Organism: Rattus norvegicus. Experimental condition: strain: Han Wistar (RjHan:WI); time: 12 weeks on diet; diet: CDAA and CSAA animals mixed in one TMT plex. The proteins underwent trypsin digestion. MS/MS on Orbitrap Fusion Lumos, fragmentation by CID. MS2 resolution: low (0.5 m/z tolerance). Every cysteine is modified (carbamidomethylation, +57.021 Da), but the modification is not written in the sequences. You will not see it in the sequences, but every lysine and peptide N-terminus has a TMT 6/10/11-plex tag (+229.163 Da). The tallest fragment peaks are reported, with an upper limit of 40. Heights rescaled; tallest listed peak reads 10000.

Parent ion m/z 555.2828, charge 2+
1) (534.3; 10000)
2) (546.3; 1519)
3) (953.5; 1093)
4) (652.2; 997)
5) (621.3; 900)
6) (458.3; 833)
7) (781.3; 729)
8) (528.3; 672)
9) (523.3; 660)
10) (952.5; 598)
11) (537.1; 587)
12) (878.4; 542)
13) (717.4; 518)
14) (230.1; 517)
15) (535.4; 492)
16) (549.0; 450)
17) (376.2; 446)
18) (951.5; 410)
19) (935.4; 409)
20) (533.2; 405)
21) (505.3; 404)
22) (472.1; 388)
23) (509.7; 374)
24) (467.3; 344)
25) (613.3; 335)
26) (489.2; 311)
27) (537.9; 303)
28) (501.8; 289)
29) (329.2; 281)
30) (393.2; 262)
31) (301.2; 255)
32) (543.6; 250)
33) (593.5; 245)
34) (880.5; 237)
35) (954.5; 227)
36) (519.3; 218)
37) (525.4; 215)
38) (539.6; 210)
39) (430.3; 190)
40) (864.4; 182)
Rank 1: VEYPCGR (prob. 0.98)
Modifications: only the fixed ones; Elemental formula: C45[13C]4H77N12[15N]O14S; Theoretical neutral mass: 1108.5538 Da; Precursor mass error: -2.5 ppm; Bonds covered: 5 of 6; From protein: Coagulation factor VII (F7, Q8K3U6); Location: 172-178; Precursor neutral mass: 1108.551 Da
Peak identities: 489.2 y4 | 652.2 y5 | 781.3 y6 | 329.2 b1 | 458.3 b2 | 621.3 b3 | 878.4 b5 | 935.4 b6 | 472.1 y4-NH3 | 301.2 a1 | 430.3 a2 | 546.3 parent-H2O(2+)